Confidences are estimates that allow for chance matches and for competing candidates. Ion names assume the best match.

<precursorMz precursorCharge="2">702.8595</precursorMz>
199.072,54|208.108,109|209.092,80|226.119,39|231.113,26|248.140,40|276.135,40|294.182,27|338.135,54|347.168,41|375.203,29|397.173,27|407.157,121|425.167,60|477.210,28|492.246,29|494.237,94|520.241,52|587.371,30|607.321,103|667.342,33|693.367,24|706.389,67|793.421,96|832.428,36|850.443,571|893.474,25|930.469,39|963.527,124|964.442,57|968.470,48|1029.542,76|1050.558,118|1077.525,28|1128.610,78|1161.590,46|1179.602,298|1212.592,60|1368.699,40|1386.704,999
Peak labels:
| m/z | ion |
|---|---|
| 347.168 | y3 +GDR |
| 494.237 | y4 +F |
| 607.321 | y5 +I |
| 706.389 | y6 +V |
| 793.421 | y7 +S |
| 850.443 | y8 +G |
| 963.527 | y9 +L |
| 1050.558 | y10 +S |
| 1179.602 | y11 +E |
| 226.119 | b2 +QP |
| 477.210 | y4-NH3 |
| 832.428 | y8-H2O |
| 1161.590 | y11-H2O |
| 208.108 | b2-H2O |
| 209.092 | b2-NH3 |
| 338.135 | b3-NH3 |
| 425.167 | b4-NH3 |
| 893.474 | b9-H2O |
| 1212.592 | b12-H2O |
Peptide: QPESLGSVIFGDR (0.99)
Modified residues: none; Chemical formula: C61H97N17O21; Error: -0.0 ppm; Intensity explained: 52%; Bond coverage: 9 of 12; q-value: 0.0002; Measured neutral mass: 1403.704 Da; Residues whose order the peaks leave open: Q1-P2, G11-R13

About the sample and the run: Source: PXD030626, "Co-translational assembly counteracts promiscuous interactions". The sample was taken from Saccharomyces cerevisiae. Sample conditions: material: affinity pull-down eluate. Enzyme used for proteolysis: trypsin. Source instrument: Orbitrap Fusion Lumos. The software merged each recognised isotope cluster into one peak at charge 1.